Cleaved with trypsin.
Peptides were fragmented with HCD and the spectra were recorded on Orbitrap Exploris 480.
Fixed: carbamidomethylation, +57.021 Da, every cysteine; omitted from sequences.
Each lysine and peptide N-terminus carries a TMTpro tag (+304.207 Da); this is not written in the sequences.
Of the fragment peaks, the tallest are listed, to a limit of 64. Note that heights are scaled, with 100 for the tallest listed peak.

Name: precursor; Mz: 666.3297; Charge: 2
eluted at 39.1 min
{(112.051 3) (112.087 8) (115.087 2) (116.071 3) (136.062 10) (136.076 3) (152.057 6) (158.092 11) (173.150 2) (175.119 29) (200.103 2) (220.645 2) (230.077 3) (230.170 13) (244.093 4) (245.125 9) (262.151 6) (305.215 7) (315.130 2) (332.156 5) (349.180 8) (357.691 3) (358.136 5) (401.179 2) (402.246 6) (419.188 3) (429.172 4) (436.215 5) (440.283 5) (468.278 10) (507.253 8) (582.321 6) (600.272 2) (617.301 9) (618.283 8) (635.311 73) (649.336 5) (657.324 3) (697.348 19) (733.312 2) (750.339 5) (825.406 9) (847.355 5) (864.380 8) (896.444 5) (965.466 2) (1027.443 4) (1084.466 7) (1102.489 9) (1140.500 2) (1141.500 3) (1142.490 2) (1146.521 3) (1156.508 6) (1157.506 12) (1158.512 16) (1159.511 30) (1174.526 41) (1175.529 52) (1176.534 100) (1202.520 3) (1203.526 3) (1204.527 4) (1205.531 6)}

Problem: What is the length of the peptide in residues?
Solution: The peptide has 9 residues.

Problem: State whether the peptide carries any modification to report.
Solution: Modifications to report: none.

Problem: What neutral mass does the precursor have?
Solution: 1330.645 Da, where the mass equals 2 times (m/z − 1.00728).

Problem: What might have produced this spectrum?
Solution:
* YNDQASSSR	secure, 99%

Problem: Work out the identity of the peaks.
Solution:
112.087 → imm R-NH3
136.076 → imm Y
158.092 → y1-NH3
175.119 → y1
245.125 → y2-NH3
262.151 → y2
305.215 → whole tag
315.130 → int DQA
332.156 → y3-NH3
349.180 → y3
358.136 → int NDQ
419.188 → y4-NH3
429.172 → int NDQA
436.215 → y4
440.283 → a1
468.278 → b1
507.253 → y5
582.321 → b2
617.301 → y6-H2O
618.283 → y6-NH3
635.311 → y6
657.324 → p-H2O++
697.348 → b3
733.312 → y7-NH3
750.339 → y7
825.406 → b4
847.355 → y8-NH3
864.380 → y8
896.444 → b5
965.466 → b6-H2O

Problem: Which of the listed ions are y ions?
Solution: y1, y2, y3, y4, y5, y6, y7 and y8.

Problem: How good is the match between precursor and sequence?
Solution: The calculated m/z equals 666.3292; accordingly, the error equals +0.8 ppm.